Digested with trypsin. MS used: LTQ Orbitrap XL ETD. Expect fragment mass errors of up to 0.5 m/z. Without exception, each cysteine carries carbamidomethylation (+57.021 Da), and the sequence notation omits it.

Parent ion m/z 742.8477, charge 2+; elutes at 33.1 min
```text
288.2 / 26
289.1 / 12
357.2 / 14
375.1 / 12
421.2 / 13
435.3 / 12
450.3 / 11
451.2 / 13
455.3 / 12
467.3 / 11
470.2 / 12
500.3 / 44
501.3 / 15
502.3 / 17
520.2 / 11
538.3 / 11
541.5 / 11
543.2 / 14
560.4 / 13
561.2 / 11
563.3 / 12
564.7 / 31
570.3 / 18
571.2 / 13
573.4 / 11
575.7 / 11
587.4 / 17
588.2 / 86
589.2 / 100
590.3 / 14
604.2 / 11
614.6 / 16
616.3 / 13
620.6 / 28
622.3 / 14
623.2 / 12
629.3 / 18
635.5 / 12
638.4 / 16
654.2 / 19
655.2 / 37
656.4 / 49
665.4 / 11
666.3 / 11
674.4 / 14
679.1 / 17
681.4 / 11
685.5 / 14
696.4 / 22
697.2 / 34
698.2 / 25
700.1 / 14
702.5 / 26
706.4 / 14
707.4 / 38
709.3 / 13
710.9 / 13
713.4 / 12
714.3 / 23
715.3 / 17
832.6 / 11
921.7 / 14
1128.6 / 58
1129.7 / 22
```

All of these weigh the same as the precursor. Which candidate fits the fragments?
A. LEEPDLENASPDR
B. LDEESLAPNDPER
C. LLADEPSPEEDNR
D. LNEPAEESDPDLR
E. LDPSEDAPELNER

LNEPAEESDPDLR (D).

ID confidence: confident
Marked peaks:
| m/z | ion |
|---|---|
| 288.2 | y2 |
| 500.3 | y4 |
| 702.5 | y6 |
| 1128.6 | y10 |
| 564.7 | y10++ |
| 629.3 | y11++ |
| 357.2 | b3 |
| 654.2 | b6 |
| 501.3 | y4 iso1 |
| 1129.7 | y10 iso1 |